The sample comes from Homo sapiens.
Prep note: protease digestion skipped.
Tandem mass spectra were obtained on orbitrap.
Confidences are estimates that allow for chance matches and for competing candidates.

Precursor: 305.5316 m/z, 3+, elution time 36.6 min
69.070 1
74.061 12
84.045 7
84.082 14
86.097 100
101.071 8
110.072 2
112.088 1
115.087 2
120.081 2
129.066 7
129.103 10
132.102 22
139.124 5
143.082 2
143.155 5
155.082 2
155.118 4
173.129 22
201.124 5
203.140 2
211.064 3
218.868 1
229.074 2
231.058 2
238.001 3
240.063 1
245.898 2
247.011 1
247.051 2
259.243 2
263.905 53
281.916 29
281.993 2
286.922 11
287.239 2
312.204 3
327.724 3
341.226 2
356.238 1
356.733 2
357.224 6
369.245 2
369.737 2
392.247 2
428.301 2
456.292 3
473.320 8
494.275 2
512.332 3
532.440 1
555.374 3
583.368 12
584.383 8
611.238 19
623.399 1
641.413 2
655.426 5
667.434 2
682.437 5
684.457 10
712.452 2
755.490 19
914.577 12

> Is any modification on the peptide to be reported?
None.

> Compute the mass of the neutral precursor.
913.573 Da, i.e. (m/z − 1.00728) × 3.

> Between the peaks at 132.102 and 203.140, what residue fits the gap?
The observed gap, 71.038, agrees with the residue mass of alanine (A), 71.037.

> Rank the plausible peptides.
1. TVRVKGAAL (confidence 0.98)

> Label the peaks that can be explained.
m/z 74.061: a1+
m/z 84.082: imm K-NH3
m/z 86.097: imm L/I
m/z 112.088: imm R-NH3
m/z 132.102: y1+
m/z 173.129: a2+
m/z 201.124: b2+
m/z 203.140: y2+
m/z 312.204: b6-H2O++
m/z 356.733: b7++
m/z 357.224: b3+
m/z 392.247: b8++
m/z 428.301: a4+
m/z 456.292: b4+
m/z 584.383: b5+
m/z 623.399: b6-H2O+
m/z 641.413: b6+
m/z 684.457: a7+
m/z 712.452: b7+
m/z 914.577: p+

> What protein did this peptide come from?
Dedicator of cytokinesis protein 1 (DOCK1, Q14185), residues 790 to 798.

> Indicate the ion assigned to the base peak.
That's imm L/I at m/z 86.097, in other words the immonium ion of leucine or isoleucine.

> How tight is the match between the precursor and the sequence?
That is an error of +2.3 ppm, since the calculated m/z is 305.5309.

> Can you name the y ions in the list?
y1 and y2.